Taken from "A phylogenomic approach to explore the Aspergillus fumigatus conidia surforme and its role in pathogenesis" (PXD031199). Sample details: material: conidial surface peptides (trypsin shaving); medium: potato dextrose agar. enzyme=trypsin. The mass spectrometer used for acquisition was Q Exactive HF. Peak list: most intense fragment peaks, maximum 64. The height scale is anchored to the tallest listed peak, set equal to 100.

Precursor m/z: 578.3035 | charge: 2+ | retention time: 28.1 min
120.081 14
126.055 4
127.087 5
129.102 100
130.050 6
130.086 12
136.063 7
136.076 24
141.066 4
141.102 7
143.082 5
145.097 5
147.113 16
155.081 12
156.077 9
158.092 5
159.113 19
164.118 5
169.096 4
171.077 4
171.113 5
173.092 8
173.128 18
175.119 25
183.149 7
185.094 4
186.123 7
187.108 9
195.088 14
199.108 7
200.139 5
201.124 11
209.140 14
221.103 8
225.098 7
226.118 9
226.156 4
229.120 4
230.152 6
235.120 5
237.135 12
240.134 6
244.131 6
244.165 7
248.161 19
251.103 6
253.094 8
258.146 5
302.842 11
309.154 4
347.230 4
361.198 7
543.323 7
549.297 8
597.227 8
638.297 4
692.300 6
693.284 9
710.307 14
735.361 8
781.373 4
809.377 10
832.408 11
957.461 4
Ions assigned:
* 147.113 = y1
* 248.161 = y2
* 347.230 = y3
* 195.088 = b2
* 597.227 = b6
* 710.307 = b7
* 809.377 = b8
* 129.102 = y1-H2O
* 130.086 = y1-NH3
* 230.152 = y2-H2O
* 692.300 = b7-H2O
Candidates:
1) HGDEGTIVVTK | 0.99
Modifications: none | Formula: C49H82N14O18 | Monoisotopic mass: 1154.5932 Da | Error: -0.6 ppm | Intensity explained: 33% | Bond coverage: 6 of 10 | Observed mass: 1154.592 Da | Order not fixed by the main ion series: H1-G2, D3-T6